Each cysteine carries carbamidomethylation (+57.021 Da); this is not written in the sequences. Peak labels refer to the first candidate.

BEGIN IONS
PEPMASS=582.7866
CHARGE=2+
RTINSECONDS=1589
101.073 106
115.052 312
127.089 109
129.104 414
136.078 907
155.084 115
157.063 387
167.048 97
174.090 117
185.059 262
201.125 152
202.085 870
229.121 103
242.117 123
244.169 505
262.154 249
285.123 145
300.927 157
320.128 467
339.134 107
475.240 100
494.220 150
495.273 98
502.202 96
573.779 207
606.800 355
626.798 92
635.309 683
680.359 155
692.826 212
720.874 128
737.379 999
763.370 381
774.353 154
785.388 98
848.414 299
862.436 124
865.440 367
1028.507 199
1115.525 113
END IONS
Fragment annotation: 115.052 = b2, 262.154 = y2, 285.123 = b4-H2O, 475.240 = y8++, 573.779 = prec-H2O++, 763.370 = y6, 862.436 = y7
Sequences that fit:
1. GGTSVKDEESR (confident, 99%)
Modified residues: none | Molecular formula: C45H77N15O21 | Bond coverage: 5 of 10 | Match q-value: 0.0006 | Cleavage: one end was not made by the enzyme | Order taken from the database: K6-E9, S10-R11

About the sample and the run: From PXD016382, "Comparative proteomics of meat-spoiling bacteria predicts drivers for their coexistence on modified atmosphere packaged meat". Conditions of this sample: material: bacterial cells; medium: meat simulation medium; time: exponential growth phase. The proteins had been digested by trypsin. Instrument used: Q Exactive HF-X. Fragmentation used: HCD.